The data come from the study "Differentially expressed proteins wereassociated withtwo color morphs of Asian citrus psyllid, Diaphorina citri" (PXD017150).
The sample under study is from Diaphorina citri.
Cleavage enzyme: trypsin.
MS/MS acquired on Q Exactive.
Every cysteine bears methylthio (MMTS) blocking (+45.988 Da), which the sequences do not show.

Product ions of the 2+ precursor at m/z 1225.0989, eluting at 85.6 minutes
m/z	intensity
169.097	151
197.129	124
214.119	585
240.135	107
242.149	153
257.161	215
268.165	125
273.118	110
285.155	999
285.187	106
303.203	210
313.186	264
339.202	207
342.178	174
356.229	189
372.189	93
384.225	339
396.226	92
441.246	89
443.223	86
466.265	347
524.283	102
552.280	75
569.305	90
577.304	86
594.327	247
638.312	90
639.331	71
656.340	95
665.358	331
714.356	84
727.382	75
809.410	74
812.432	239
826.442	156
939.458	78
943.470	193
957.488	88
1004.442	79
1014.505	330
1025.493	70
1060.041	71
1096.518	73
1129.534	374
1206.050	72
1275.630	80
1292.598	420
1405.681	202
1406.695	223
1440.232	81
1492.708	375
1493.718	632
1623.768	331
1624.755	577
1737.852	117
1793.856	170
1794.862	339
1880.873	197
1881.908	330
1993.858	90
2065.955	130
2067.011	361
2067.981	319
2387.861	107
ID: AAAAVGQSGLMSLYDAMFAQYGVK
Confidence: near certain, 99%
Alternatives: none close
PTMs: none; Formula: C109H169N27O33S2; Theoretical neutral mass: 2448.1818 Da; Precursor error: +0.6 ppm; Share of listed intensity explained: 69%; Bonds covered: 18 of 23; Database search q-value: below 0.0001; Protein: Delta-1-pyrroline-5-carboxylate synthase-like (LOC103523354, A0A1S3DRZ0); Observed mass: 2448.183 Da
Ion assignments:
169.097	151	?
197.129	124	?
214.119	585	b3
240.135	107	?
242.149	153	int AAV
257.161	215	a4
268.165	125	?
273.118	110	int GQS
285.155	999	b4
285.187	106	?
303.203	210	y3
313.186	264	int AAAV
339.202	207	?
342.178	174	?
356.229	189	a5
372.189	93	int VGQS
384.225	339	b5
396.226	92	?
441.246	89	b6
443.223	86	?
466.265	347	y4
524.283	102	?
552.280	75	b7-NH3
569.305	90	b7
577.304	86	y5-NH3
594.327	247	y5
638.312	90	?
639.331	71	?
656.340	95	b8
665.358	331	y6
714.356	84	?
727.382	75	?
809.410	74	b10-NH3
812.432	239	y7
826.442	156	b10
939.458	78	b11-H2O
943.470	193	y8
957.488	88	b11
1004.442	79	?
1014.505	330	y9
1025.493	70	?
1060.041	71	?
1096.518	73	?
1129.534	374	y10
1206.050	72	?
1275.630	80	?
1292.598	420	y11
1405.681	202	y12
1406.695	223	y12 iso1
1440.232	81	?
1492.708	375	y13
1493.718	632	y13 iso1
1623.768	331	y14
1624.755	577	?
1737.852	117	?
1793.856	170	y16
1794.862	339	y16 iso1
1880.873	197	y17
1881.908	330	?
1993.858	90	?
2065.955	130	y19
2067.011	361	?
2067.981	319	?
2387.861	107	?